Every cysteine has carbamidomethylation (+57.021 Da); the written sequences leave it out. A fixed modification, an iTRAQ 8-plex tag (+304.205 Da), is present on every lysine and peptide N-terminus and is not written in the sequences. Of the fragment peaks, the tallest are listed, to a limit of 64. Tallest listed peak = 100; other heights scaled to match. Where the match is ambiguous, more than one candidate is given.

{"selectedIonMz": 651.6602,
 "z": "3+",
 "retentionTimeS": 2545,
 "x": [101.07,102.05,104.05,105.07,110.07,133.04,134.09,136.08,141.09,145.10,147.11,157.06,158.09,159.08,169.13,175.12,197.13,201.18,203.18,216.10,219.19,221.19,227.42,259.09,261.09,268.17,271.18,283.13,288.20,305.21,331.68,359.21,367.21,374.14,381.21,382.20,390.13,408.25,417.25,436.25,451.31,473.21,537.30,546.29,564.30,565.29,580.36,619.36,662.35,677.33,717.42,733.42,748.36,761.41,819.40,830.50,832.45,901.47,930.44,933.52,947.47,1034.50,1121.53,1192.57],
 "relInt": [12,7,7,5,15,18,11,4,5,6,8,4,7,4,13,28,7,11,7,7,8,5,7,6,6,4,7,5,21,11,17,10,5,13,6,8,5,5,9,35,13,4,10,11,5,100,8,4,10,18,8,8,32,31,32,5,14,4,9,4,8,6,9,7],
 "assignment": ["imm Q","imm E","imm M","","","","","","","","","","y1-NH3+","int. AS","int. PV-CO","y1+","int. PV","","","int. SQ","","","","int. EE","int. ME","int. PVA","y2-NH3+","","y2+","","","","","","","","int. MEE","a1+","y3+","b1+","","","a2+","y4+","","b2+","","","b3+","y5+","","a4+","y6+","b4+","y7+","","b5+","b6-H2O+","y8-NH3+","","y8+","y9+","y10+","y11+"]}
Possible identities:
- MEPVASSQAAMEELR, 99%
Modified residues: only the fixed ones; Precursor error: -3.2 ppm; Bond coverage: 14 of 14; Source protein: SH3 domain-containing kinase-binding protein 1 (LOC108634607, A0A452EMI7); Taxon: Capra hircus; Order not shown by the fragments: none

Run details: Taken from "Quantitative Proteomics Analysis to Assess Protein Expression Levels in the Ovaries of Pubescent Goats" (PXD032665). The sample under study is from Capra hircus. Experimental condition: strain: Anhui white goat; material: ovary; itraq mix: prepubertal and pubertal ovaries. Proteolytic enzyme: trypsin. Spectra from Q Exactive HF.